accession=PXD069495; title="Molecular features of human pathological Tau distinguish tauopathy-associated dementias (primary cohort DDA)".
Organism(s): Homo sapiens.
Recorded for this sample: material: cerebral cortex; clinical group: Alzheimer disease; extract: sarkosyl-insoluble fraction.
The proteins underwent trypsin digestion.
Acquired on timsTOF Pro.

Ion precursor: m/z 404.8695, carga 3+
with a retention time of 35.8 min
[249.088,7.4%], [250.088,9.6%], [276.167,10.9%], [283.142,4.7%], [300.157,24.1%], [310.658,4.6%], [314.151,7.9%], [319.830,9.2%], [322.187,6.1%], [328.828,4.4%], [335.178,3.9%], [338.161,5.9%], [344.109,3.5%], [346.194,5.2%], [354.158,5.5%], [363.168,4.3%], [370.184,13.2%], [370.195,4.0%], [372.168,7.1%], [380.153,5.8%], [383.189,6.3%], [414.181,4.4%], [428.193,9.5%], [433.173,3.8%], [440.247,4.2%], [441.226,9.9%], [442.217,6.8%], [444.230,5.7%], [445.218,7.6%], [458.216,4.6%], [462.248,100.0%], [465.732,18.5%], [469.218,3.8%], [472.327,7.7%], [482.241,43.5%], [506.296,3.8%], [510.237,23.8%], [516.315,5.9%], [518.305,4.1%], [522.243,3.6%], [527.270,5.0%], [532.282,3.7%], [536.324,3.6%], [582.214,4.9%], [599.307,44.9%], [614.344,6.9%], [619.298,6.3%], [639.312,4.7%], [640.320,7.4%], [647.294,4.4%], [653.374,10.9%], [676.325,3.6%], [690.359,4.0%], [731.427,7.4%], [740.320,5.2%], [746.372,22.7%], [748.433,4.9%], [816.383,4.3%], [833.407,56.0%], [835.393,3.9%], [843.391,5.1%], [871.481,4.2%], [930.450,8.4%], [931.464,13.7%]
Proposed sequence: NPAPSFHWTR
Match probability: 0.99
Mods: none; Elemental formula: C56H77N17O14; Mass error: +2.5 ppm; Share of listed intensity explained: 49%; Bond coverage: 6 of 9; Protein match: Neurofascin (NFASC, O94856); Protein positions: 68-77; Order not shown by the fragments: N1-A3, T9-R10
Marked peaks: y3 = 462.248 | y6 = 833.407 | y4 = 599.307 | y4^2 = 300.157 | y5 = 746.372 | y7^2 = 465.732 | y2 = 276.167 | y7 = 930.450 | y3-NH3 = 445.218 | internal SFH = 372.168 | y3-H2O = 444.230 | internal SFH-H2O = 354.158 | b3 = 283.142 | y6-NH3 = 816.383 | b4-NH3 = 363.168 | b8^2 = 469.218